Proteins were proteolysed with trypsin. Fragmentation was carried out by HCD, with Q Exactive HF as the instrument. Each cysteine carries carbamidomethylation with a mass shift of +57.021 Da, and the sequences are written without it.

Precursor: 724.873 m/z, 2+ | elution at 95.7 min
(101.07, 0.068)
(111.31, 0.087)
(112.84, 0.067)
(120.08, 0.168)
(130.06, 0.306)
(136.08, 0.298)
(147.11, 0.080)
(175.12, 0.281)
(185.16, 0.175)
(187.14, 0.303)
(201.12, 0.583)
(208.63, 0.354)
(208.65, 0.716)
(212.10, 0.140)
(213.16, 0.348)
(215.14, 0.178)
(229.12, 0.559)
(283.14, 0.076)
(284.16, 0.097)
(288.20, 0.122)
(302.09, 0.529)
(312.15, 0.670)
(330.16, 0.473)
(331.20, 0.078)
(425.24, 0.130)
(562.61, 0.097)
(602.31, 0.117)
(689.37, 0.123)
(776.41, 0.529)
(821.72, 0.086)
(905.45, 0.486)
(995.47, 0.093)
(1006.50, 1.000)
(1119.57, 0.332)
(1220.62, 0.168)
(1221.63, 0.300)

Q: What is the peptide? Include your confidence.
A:
1) DLTLTESTNWLR: very strong, 99%

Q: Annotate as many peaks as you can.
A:
175.12  y1
187.14  int. LT-CO
201.12  a2
215.14  int. LT
229.12  b2
288.20  y2
312.15  b3-H2O
330.16  b3
425.24  b4-H2O
689.37  y5
776.41  y6
905.45  y7
1006.50  y8
1119.57  y9
1220.62  y10